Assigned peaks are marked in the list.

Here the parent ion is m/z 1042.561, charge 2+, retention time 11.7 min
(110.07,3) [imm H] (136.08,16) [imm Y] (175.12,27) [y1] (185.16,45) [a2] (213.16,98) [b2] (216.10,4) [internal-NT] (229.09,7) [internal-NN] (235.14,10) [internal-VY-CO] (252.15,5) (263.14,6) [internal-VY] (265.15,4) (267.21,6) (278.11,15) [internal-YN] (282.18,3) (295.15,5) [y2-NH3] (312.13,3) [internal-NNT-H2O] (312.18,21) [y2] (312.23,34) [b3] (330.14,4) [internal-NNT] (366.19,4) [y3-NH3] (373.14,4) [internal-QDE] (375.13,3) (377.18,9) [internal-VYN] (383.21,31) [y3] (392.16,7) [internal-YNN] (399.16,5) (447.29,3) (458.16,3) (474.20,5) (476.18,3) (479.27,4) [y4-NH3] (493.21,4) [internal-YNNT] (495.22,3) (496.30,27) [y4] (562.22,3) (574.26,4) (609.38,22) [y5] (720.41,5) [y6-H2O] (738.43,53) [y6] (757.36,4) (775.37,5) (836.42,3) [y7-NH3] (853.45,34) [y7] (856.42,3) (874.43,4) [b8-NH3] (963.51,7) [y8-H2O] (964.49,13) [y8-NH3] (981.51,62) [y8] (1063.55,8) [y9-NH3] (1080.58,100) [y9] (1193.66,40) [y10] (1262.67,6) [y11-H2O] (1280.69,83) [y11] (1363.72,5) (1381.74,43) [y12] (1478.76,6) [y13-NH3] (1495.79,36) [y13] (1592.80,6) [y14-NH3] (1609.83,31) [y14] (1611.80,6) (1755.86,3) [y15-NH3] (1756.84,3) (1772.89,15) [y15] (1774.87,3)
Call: VLVYNNTSIVQDEILAHR 0.99
Modified residues: none | Elemental formula: C92H150N26O29 | Theoretical neutral mass: 2083.1062 Da | Matched intensity: 93% | Backbone bonds with an ion: 16 of 17 | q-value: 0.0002 | Observed mass: 2083.107 Da

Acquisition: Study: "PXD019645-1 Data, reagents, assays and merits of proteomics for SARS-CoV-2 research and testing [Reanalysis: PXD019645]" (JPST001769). The proteins underwent trypsin digestion. These spectra were measured on Orbitrap Fusion Lumos.